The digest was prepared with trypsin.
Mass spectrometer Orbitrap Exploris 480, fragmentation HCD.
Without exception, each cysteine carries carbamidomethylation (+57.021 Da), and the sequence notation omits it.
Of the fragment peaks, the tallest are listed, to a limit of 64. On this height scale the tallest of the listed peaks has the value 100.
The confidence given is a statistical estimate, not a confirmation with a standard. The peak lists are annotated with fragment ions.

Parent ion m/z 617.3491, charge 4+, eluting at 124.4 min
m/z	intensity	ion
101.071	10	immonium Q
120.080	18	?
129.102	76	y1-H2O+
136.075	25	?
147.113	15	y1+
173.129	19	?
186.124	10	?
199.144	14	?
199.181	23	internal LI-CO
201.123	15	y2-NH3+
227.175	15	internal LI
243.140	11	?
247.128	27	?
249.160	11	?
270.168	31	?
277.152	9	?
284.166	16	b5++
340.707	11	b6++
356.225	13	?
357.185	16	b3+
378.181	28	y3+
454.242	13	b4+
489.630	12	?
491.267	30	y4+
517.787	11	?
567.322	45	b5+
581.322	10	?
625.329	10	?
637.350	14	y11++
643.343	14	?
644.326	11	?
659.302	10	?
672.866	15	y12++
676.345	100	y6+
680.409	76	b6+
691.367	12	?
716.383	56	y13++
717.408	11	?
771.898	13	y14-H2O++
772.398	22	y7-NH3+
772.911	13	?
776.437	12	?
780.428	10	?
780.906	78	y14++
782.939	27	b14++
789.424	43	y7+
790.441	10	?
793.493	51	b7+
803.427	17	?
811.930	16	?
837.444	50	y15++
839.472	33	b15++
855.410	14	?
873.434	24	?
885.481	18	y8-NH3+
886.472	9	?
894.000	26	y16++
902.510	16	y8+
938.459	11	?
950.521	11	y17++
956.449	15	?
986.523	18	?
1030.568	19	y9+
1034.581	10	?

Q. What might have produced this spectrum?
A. NKNPLIILESADKQLLGQICAK [0.99]